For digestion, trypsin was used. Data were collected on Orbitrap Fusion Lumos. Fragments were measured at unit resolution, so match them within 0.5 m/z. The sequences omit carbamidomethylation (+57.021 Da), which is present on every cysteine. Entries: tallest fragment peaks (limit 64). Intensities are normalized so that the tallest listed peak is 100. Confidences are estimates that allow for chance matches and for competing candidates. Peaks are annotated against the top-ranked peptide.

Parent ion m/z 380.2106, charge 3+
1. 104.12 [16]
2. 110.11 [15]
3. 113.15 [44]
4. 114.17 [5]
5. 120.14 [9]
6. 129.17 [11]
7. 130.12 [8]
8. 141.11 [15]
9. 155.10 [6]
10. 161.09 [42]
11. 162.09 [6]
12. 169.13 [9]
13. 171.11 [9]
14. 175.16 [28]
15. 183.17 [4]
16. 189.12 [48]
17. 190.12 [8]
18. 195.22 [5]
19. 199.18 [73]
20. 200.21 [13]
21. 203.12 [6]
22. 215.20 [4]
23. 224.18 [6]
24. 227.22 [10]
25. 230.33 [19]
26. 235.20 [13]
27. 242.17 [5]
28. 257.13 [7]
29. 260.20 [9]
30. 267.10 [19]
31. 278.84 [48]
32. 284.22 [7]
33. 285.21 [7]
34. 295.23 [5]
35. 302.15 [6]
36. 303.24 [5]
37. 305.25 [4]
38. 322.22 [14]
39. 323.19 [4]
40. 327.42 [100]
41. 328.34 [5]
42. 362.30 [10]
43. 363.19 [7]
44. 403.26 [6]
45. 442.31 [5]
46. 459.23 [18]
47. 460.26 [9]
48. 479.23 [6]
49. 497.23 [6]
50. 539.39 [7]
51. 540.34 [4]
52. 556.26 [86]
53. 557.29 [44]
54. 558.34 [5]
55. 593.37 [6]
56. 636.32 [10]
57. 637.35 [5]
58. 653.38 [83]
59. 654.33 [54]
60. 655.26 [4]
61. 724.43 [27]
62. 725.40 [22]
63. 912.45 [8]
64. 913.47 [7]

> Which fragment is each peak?
- imm(M), 104.12
- imm(H), 110.11
- imm(F), 120.14
- y1+, 175.16
- a2+, 199.18
- b2+, 227.22
- y3++, 230.33
- y4++, 278.84
- b3+, 284.22
- y2+, 322.22
- y5++, 327.42
- y3-NH3+, 442.31
- y3+, 459.23
- y4-NH3+, 539.39
- y4+, 556.26
- y5-NH3+, 636.32
- y5-NH3+ iso1, 637.35
- y5+, 653.38
- y6+, 724.43
- y8+, 912.45

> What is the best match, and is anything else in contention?
#1 LLGMAPPHFR: 99%

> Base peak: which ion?
That peak, m/z 327.42, is y5++: the last 5 residues (PPHFR), charge 2+.

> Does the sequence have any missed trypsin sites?
The peptide contains none.

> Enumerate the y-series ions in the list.
y1, y2, y3, y4, y5, y6 and y8.

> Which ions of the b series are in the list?
b2 and b3.